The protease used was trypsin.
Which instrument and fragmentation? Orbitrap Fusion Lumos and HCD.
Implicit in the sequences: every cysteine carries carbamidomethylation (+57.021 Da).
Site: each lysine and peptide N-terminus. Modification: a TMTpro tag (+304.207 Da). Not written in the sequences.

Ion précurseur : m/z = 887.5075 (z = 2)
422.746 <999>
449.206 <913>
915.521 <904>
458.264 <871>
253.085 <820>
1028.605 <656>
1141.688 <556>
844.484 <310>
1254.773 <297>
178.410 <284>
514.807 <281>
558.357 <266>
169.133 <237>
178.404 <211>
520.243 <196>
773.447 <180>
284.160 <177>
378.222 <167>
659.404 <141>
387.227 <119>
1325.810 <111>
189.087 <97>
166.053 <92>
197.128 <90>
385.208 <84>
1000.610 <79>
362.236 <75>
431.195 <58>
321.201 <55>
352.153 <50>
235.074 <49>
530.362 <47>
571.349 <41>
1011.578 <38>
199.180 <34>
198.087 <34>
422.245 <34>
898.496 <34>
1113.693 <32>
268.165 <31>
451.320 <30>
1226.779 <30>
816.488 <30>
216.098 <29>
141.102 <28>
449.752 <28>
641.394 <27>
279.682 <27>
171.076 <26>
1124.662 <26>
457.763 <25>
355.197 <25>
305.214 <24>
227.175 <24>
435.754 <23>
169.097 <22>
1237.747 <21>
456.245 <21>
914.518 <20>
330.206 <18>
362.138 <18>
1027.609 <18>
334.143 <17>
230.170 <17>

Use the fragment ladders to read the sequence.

Charge 2+ and m/z 887.5075 put the neutral mass of the precursor at 1773.000 Da.

Starting from water plus a proton (19.018), the y series reads from the C-terminus:
y1 166.053: +147.035 = M(+15.99)
y2 253.085: +87.032 = S
y3 352.153: +99.068 = V
y4 449.206: +97.053 = P
y5 520.243: +71.037 = A
Step from the last y ion to MH+: 1253.76 = an open gap

b series read N-terminus first; origin at a proton (1.007):
b1 362.236: +361.229 = G with the terminal +304.21
b3 558.357: +196.121 = perhaps P + V (order unknown)
b4 659.404: +101.047 = T
b5 773.447: +114.043 = N
b6 844.484: +71.037 = A
b7 915.521: +71.037 = A
b8 1028.605: +113.084 = L/I
b9 1141.688: +113.083 = L/I
b10 1254.773: +113.085 = L/I
b11 1325.810: +71.037 = A

Result: G[196.121 Da]TNAALLLAPVSM(ox), incomplete where a mass is shown. I and L are not distinguished.

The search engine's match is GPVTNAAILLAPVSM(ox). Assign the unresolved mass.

The gap of 196.121 is PV, calculated 196.121.
The peptide's calculated mass is 1773.003 Da.

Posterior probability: 0.99
Ions assigned: 141.10 int. AP-CO | 166.05 y1 | 169.10 int. AP | 169.13 int. PV-CO | 189.09 y2-CH4SO | 197.13 int. PV | 198.09 int. TN-H2O | 199.18 int. IL-CO | 216.10 int. TN | 227.18 int. IL | 235.07 y2-H2O | 253.09 y2 | 268.17 int. APV | 284.16 int. PVS | 305.21 cleaved tag | 334.14 y3-H2O | 352.15 y3 | 355.20 int. APVS | 362.24 b1 | 385.21 y4-CH4SO | 431.20 y4-H2O | 449.21 y4 | 456.25 y5-CH4SO | 520.24 y5 | 530.36 a3 | 558.36 b3 | 641.39 b4-H2O | 659.40 b4 | 773.45 b5 | 816.49 a6 | 844.48 b6 | 898.50 b7-NH3 | 915.52 b7 | 1000.61 a8 | 1011.58 b8-NH3 | 1028.61 b8 | 1113.69 a9 | 1124.66 b9-NH3 | 1141.69 b9 | 1226.78 a10 | 1237.75 b10-NH3 | 1254.77 b10 | 1325.81 b11